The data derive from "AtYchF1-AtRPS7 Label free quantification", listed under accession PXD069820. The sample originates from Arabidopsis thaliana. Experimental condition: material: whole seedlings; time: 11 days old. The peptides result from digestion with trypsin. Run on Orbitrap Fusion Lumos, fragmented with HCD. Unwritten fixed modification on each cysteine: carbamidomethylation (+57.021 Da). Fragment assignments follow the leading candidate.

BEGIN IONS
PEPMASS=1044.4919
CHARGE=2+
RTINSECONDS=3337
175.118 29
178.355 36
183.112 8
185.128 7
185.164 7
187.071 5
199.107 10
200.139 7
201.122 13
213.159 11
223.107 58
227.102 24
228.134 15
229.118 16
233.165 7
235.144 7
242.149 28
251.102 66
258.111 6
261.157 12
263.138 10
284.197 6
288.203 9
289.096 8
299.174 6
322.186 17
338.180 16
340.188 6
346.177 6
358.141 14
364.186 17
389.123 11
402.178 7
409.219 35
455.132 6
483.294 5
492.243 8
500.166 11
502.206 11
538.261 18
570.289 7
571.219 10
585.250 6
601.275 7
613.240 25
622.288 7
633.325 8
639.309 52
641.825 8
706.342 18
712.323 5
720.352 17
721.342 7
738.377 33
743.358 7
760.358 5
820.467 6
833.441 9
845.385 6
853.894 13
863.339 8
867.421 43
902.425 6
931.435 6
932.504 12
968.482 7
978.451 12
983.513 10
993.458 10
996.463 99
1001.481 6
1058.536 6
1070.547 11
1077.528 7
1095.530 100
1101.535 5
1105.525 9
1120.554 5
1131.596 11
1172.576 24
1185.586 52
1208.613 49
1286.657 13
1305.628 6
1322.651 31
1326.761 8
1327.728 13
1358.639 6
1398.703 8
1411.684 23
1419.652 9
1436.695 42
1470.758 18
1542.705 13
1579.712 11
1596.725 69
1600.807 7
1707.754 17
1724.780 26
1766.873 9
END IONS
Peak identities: y9 = 1095.530, y8 = 996.463, y13 = 1596.725, b2 = 251.102, a2 = 223.107, y5 = 639.309, y10 = 1208.613, y7 = 867.421, y12 = 1436.695, y3 = 409.219, y6 = 738.377, y11 = 1322.651, y1 = 175.118, internal-IQ = 242.149, y14 = 1724.780, y4 = 538.261, b3 = 364.186, y14-NH3 = 1707.754, internal-VE = 229.118, y2 = 338.180, internal-NL = 228.134, y14-H2O++ = 853.894, internal-VT = 201.122, y8-H2O = 978.451, internal-LV = 213.159, y13-NH3 = 1579.712, internal-CNN = 389.123, internal-CNNL = 502.206, y12-NH3 = 1419.652, b7-NH3 = 863.339, internal-QC = 289.096, internal-VT-H2O = 183.112, b4 = 492.243, y9-H2O = 1077.528, y6-NH3 = 721.342, internal-NL-CO = 200.139, internal-LV-CO = 185.164, internal-IQC = 402.178, y5-NH3 = 622.288, y11-NH3 = 1305.628, b3-H2O = 346.177
Top hit: SYIQCNNLVEEVTEAYR, 99%
Backbone bonds with an ion: 15 of 16; From protein: Probable S-adenosylmethionine-dependent methyltransferase At5g37990 (At5g37990, Q9FKC8); Residues: 177-193; Species: Arabidopsis thaliana; Order not fixed by the main ion series: S1-Y2